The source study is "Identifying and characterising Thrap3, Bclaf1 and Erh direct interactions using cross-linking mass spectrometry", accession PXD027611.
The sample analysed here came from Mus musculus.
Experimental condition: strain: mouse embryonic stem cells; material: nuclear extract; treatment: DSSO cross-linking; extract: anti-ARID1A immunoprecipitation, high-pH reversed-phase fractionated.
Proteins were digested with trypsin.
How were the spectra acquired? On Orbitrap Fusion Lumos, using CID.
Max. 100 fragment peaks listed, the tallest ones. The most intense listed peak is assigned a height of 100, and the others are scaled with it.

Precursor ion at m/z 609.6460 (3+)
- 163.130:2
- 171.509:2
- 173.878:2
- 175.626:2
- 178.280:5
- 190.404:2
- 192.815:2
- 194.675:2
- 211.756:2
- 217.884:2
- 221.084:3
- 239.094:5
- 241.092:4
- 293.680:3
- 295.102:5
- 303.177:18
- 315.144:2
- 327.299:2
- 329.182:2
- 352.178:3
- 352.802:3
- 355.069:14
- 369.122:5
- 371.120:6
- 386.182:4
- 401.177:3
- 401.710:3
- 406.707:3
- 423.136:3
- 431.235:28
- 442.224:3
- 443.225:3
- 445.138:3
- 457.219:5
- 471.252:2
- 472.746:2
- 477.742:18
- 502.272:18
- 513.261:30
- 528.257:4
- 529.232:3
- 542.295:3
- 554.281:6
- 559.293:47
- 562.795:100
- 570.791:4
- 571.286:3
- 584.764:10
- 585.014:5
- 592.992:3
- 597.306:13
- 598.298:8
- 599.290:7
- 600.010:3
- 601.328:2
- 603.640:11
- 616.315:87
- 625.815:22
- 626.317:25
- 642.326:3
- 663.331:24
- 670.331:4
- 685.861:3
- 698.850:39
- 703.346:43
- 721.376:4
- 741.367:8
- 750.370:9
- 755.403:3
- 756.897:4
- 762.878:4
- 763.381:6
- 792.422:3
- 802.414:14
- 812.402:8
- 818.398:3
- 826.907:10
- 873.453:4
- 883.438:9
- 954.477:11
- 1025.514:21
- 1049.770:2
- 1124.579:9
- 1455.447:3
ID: WGAAAAAAAAAAAVSGGAQQR
Probability: 98%
Runners-up: nothing close
PTMs: none
Molecular formula: C77H123N27O25
Monoisotopic mass: 1825.9183 Da
Intensity explained: 47%
Protein match: AT-rich interactive domain-containing protein 1A (Arid1a, A2BH40)
Protein positions: 338-358
Cleavage: one end was not made by the enzyme
Interpreted peaks: y2 at 303.177 | y3 at 431.235 | y4 at 502.272 | y5 at 559.293 | y6 at 616.315 | y7 at 703.346 | y7++ at 352.178 | y8 at 802.414 | y8++ at 401.710 | y9 at 873.453 | y10++ at 472.746 | y16++ at 685.861 | y17++ at 721.376 | y18++ at 756.897 | y19++ at 792.422 | b3 at 315.144 | b4 at 386.182 | b5 at 457.219 | b6 at 528.257 | b7 at 599.290 | b8 at 670.331 | b9 at 741.367 | b10 at 812.402 | b11 at 883.438 | b12 at 954.477 | b13 at 1025.514 | b14 at 1124.579 | y13-NH3++ at 570.791 | p-H2O+++ at 603.640 | int(AAVS) at 329.182